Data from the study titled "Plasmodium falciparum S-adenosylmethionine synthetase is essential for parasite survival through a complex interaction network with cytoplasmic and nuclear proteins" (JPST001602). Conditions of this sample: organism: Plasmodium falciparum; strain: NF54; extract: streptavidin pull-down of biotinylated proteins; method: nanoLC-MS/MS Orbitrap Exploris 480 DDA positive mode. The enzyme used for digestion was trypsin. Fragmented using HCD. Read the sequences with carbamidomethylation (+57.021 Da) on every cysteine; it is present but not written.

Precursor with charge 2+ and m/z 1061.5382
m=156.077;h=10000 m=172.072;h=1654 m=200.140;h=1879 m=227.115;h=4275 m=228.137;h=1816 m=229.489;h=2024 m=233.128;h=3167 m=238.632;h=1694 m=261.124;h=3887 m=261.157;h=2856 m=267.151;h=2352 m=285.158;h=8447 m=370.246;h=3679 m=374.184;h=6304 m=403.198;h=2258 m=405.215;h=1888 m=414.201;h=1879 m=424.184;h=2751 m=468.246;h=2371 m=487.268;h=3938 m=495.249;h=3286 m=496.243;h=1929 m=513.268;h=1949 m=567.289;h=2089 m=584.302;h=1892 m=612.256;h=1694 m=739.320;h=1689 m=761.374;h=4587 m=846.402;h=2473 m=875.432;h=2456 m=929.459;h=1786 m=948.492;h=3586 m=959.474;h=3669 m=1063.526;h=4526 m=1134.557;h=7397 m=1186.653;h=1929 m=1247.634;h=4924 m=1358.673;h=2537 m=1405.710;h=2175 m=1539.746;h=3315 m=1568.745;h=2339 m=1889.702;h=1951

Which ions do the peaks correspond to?
156.077: y(1)+ +H, 227.115: y(2)+ +A, 374.184: y(3)+ +F, 487.268: y(4)+ +I, 948.492: y(8)+, 1063.526: y(9)+ +D, 1134.557: y(10)+ +A, 1247.634: y(11)+ +L, 285.158: b(3)+ +LGN, 513.268: b(5)+ +ID, 584.302: b(6)+ +A, 875.432: b(8)+ +YQ, 761.374: y(6)-NH3+, 1358.673: y(12)-NH3+, 496.243: b(5)-NH3+, 172.072: internal-GN, 200.140: internal-NI-CO, 228.137: internal-NI, 405.215: internal-YQL, 414.201: internal-NIDA

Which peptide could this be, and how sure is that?
LGNIDAYQLADGIQYIFAH
Match confidence: 99%